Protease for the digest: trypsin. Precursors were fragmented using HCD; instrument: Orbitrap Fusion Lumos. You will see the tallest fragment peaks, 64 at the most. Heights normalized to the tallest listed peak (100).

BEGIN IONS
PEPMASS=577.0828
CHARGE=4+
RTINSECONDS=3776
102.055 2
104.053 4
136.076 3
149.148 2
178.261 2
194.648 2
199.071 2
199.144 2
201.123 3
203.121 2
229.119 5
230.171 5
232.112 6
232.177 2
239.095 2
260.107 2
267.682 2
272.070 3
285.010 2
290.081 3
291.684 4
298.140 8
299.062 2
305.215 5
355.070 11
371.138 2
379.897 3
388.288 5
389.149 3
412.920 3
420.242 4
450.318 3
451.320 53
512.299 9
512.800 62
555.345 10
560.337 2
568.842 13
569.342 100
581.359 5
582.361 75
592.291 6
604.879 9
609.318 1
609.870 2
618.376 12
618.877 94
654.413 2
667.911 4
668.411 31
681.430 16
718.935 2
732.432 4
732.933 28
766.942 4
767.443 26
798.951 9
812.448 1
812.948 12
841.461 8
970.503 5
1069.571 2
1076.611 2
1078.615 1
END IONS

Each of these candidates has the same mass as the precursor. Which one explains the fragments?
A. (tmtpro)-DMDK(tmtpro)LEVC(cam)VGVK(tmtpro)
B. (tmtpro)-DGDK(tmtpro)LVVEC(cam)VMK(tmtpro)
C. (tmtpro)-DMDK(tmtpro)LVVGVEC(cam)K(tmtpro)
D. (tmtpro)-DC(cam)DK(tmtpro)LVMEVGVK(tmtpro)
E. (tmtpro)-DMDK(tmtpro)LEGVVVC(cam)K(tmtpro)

Option B: (tmtpro)-DGDK(tmtpro)LVVEC(cam)VMK(tmtpro).

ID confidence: confident, 99%
Assigned peaks: 451.320 = y1 | 582.361 = y2 | 291.684 = y2(2+) | 681.430 = y3 | 841.461 = y4 | 970.503 = y5 | 1069.571 = y6 | 420.242 = b1 | 592.291 = b3 | 512.800 = b4(2+) | 569.342 = b5(2+) | 618.877 = b6(2+) | 668.411 = b7(2+) | 732.933 = b8(2+) | 812.948 = b9(2+) | 560.337 = b5-H2O(2+) | 609.870 = b6-H2O(2+) | 199.144 = VV internal | 201.123 = VE-CO internal | 229.119 = VE internal | 232.112 = C(cam)V-CO internal | 260.107 = C(cam)V internal | 272.070 = EC(cam)-H2O internal | 290.081 = EC(cam) internal | 371.138 = VEC(cam)-H2O internal | 389.149 = VEC(cam) internal | 102.055 = immonium E | 104.053 = immonium M | 305.215 = intact tag